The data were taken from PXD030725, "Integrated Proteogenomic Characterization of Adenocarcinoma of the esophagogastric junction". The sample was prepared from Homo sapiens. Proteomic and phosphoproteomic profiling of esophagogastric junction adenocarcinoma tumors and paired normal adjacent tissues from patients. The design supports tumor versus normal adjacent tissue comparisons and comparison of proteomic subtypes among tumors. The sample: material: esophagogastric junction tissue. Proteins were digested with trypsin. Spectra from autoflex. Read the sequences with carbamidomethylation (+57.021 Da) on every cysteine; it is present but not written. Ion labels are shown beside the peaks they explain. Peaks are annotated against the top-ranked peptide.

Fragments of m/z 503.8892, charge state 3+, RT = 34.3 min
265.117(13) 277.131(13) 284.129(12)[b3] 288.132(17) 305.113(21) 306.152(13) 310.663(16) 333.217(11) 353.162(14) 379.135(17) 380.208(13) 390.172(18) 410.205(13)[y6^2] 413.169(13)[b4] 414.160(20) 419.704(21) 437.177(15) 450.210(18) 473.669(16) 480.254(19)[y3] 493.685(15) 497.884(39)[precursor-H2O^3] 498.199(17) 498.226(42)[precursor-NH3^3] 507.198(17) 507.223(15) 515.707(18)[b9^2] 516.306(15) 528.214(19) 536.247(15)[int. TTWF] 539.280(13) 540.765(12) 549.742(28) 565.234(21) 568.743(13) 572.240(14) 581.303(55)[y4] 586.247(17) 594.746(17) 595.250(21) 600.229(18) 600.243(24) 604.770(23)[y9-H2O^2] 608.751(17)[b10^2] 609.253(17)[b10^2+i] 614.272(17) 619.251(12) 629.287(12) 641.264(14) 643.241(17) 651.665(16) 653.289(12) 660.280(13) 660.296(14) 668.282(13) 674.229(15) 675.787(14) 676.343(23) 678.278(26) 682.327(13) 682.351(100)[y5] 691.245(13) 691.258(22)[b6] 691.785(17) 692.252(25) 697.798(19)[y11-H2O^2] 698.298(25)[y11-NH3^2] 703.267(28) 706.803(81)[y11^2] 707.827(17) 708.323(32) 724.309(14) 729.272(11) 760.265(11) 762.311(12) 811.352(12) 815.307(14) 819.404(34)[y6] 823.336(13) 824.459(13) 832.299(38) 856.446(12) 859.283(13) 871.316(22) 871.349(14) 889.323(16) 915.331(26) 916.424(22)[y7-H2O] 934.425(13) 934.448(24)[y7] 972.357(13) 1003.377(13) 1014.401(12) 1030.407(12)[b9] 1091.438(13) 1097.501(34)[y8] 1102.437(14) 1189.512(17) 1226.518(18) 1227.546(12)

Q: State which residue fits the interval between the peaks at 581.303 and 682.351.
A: It works out to 101.048, which fits threonine (T) (residue mass 101.048).

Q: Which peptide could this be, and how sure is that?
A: PGEEYDHTTWFK - 0.99